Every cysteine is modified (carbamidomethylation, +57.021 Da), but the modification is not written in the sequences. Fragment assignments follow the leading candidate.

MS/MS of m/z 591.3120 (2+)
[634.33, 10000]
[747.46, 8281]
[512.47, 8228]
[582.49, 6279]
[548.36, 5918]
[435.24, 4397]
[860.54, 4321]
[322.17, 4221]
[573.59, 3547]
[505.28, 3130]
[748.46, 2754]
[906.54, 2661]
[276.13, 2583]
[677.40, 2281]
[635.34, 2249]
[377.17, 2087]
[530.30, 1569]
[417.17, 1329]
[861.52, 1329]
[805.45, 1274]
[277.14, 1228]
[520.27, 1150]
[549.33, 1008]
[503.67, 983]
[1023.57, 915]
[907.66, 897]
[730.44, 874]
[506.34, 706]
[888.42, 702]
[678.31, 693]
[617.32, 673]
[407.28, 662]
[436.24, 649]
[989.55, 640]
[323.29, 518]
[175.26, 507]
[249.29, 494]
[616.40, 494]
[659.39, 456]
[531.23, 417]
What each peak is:
634.33	y5
747.46	y6
512.47	y8^2
582.49	precursor-H2O^2
548.36	b5
435.24	b4
860.54	y7
322.17	b3
505.28	y4
748.46	y6 13C
906.54	b8
276.13	y2
677.40	b6
635.34	y5 13C
377.17	y3
530.30	b5-H2O
417.17	b4-H2O
861.52	y7 13C
805.45	b7
549.33	b5 13C
1023.57	y8
907.66	b8 13C
730.44	y6-NH3
506.34	y4 13C
888.42	b8-H2O
678.31	b6 13C
617.32	y5-NH3
407.28	a4
436.24	b4 13C
989.55	b9-H2O
175.26	y1
616.40	y5-H2O
659.39	b6-H2O
531.23	b5-H2O 13C
Top candidate: SAYLLEQTTR
Reliability: 0.99
Modifications: none
Molecular formula: C51H84N14O18
Precursor error: +0.5 ppm
Matched intensity: 91%
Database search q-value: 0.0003
Source protein: Protein-glutamine gamma-glutamyltransferase (HNR31_002346, A0A7W0BYC6)
Position in protein: 226-235
Residues the ladder does not order: S1-A2

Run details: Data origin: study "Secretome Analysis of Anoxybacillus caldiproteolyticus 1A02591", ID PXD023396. The biological material was derived from Thermaerobacillus caldiproteolyticus. Sample details: strain: 1A02591; material: culture supernatant (secretome); medium: casein medium (0.3% casein, 0.2% yeast extract, artificial seawater, pH 7.5); time: 12 h growth at 55°C; extract: TCA/acetone precipitated proteins, trypsin digest; genome: JAEILW000000000. Digestion protease: trypsin. Instrument: LTQ Orbitrap Elite (fragmentation by CID). MS2 resolution: low (0.5 m/z tolerance).